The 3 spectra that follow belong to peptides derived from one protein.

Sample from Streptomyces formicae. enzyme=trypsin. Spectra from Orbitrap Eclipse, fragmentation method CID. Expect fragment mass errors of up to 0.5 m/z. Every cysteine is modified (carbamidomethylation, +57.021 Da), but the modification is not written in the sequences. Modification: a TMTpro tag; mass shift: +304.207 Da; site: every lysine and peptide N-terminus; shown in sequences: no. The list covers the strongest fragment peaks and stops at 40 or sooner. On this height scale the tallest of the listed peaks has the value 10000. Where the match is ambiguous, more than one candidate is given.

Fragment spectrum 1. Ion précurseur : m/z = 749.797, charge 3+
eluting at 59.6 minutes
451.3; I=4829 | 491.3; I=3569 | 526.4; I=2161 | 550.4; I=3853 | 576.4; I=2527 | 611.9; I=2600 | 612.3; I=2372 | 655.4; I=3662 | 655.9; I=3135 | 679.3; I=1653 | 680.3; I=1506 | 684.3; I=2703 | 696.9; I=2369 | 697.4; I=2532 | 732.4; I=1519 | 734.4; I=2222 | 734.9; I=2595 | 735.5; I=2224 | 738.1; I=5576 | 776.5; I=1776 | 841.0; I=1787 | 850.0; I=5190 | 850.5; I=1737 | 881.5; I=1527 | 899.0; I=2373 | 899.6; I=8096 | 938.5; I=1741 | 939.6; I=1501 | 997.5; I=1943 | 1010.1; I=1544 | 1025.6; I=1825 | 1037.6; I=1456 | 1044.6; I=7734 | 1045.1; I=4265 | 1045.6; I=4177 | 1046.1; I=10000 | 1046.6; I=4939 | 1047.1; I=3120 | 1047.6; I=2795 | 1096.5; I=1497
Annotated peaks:
y1: 451.3
y2: 550.4
y3: 679.3
y5: 881.5
y6: 938.5
y7: 1025.6
y8: 1096.5
b5++: 576.4
b6++: 611.9
b7++: 655.4
b8++: 684.3
b9++: 734.9
b11++: 850.0
b12++: 899.0
Interpretation: KVTLTASGTTEVK - 99%

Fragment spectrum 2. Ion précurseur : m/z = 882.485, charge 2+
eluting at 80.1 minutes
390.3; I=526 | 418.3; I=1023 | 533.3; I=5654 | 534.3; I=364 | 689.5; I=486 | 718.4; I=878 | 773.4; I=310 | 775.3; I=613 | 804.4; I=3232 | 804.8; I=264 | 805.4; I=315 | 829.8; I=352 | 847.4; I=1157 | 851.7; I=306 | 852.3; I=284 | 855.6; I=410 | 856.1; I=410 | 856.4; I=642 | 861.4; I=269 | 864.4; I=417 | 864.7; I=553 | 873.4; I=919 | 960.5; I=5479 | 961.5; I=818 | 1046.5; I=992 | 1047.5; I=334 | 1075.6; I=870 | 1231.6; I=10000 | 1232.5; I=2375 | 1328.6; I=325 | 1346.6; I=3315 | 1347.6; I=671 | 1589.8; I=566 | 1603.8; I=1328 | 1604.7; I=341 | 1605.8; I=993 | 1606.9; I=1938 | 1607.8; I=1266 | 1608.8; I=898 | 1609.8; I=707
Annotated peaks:
y6: 718.4
y9: 960.5
y10: 1075.6
y12: 1231.6
y13: 1346.6
b1: 418.3
b2: 533.3
b4: 689.5
b5: 804.4
b6: 861.4
b8: 1046.5
b13: 1589.8
y13-H2O: 1328.6
a1: 390.3
precursor-H2O++: 873.4
b2 13C: 534.3
y9 13C: 961.5
b8 13C: 1047.5
y12 13C: 1232.5
y13 13C: 1347.6
Interpretation: LDGVDGGQPFSVLR - 99%

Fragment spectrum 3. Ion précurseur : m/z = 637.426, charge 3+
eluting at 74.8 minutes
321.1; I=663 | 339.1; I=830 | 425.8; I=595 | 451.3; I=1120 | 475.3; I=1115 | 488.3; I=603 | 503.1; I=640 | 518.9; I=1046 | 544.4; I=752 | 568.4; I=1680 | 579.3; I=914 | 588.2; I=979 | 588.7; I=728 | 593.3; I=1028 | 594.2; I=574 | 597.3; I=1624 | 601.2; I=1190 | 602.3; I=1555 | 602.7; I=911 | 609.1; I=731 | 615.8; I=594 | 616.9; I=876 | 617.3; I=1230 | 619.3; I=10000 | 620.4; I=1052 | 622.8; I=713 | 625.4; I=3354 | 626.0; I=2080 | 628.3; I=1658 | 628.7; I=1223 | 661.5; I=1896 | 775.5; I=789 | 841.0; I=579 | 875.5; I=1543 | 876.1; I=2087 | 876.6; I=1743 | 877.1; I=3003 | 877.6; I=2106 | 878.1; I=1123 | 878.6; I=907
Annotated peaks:
y1: 451.3
y3: 661.5
y4: 775.5
b2++: 425.8
b3++: 475.3
b4++: 518.9
b5++: 568.4
b6++: 625.4
Interpretation: LKVSVNPLK - 99%

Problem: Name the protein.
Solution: Putative secreted protein (KY5_1774c, A0A291Q5B0).

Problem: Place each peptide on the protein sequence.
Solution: LDGVDGGQPFSVLR (87-100), KVTLTASGTTEVK (170-182), LKVSVNPLK (210-218).

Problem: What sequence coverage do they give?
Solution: Coverage = 36/305 residues = 12%.